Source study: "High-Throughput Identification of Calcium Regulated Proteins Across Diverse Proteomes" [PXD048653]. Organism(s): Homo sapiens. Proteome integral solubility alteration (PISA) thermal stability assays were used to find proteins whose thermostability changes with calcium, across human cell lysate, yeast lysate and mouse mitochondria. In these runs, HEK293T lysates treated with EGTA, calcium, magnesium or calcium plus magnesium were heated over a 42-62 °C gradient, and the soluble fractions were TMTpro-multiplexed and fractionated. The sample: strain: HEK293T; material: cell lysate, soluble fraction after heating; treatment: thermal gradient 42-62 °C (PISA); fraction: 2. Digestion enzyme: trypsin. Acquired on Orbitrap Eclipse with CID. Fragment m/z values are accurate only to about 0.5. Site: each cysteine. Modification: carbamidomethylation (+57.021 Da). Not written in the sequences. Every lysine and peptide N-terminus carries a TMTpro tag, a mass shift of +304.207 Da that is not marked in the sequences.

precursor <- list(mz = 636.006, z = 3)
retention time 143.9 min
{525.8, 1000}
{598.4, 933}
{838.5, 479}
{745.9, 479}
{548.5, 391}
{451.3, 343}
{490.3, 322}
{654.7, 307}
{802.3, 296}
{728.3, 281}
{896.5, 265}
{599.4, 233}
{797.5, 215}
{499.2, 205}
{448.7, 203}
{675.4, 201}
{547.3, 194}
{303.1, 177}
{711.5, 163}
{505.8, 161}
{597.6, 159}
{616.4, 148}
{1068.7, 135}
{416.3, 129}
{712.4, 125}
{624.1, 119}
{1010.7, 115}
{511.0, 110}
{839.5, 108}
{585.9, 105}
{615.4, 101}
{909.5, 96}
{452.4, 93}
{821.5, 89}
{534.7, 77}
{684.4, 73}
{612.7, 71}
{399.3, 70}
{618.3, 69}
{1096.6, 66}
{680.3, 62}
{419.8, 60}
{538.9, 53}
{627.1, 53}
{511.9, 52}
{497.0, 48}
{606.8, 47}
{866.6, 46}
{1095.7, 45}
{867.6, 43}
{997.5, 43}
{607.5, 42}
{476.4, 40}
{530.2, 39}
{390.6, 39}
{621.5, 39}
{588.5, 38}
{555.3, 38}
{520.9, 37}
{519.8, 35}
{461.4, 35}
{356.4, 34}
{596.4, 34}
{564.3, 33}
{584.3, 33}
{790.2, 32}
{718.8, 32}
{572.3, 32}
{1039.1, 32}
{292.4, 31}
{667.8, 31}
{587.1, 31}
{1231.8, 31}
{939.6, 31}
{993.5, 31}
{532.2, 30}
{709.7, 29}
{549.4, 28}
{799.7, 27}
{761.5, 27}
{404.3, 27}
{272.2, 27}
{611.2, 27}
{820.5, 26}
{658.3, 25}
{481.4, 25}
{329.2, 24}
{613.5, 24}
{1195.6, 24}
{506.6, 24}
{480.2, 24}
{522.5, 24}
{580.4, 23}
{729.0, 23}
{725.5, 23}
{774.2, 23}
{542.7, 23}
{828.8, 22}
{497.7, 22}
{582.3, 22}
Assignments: y2 303.1; y3 416.3; y4 547.3; y5 675.4; y6 838.5; y6++ 419.8; y7 909.5; y8 1010.7; y8++ 505.8; b3 684.4; b4 797.5; b5 896.5; b6 997.5; b6++ 499.2; b7 1068.7; b8 1231.8; b8++ 616.4; b10++ 745.9; b11++ 802.3; y6-NH3 821.5; b6-H2O++ 490.3; b7-H2O++ 525.8; y6 13C 839.5
Proposed sequence: YSELVTAYQMLQR, 99%
Mods: only the fixed ones
Explained intensity: 46%
Bond coverage: 9 of 12
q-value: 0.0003
Measured neutral mass: 1904.996 Da
Stretches of unproven order: Y1-E3, Q12-R13